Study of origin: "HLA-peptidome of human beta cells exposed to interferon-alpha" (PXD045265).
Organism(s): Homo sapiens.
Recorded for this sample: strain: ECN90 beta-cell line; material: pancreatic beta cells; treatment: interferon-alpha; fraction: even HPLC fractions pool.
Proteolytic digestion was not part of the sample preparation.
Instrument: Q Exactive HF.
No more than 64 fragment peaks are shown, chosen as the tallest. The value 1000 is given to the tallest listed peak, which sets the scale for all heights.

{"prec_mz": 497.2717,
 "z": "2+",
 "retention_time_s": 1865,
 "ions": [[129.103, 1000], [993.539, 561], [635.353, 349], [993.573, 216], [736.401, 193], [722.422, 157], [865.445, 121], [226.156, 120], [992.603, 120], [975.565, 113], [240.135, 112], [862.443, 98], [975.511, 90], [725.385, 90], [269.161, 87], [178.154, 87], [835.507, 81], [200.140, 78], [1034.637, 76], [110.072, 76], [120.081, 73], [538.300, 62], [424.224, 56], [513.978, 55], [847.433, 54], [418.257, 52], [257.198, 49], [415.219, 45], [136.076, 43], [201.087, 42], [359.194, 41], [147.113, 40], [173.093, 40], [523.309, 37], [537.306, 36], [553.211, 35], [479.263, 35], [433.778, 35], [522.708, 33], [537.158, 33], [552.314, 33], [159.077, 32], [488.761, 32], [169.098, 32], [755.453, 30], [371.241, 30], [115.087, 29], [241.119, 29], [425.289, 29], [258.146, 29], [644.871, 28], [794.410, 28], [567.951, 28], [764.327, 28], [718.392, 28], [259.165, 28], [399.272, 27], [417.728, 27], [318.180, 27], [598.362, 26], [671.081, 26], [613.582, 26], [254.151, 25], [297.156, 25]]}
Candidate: KETPPTAHL - 99%
Chemical formula: C44H72N12O14; Error: -0.2 ppm; Explained intensity: 38%; Bond coverage: 6 of 8; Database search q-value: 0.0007; Protein match: Ankyrin repeat and KH domain-containing protein 1 (ANKHD1, Q8IWZ3); Residues: 1551-1559; Species: Homo sapiens; Precursor neutral mass: 992.529 Da
Peak identities: 110.072 is Imm-H, 240.135 is b2-H2O, 241.119 is b2-NH3, 258.146 is b2, 269.161 is y2, 318.180 is y6 2+, 359.194 is b3, 424.224 is y8-H2O 2+, 488.761 is precursor-NH3 2+, 538.300 is y5, 635.353 is y6, 718.392 is y7-H2O, 725.385 is b7, 736.401 is y7, 847.433 is y8-H2O, 862.443 is b8, 865.445 is y8, 993.539 is precursor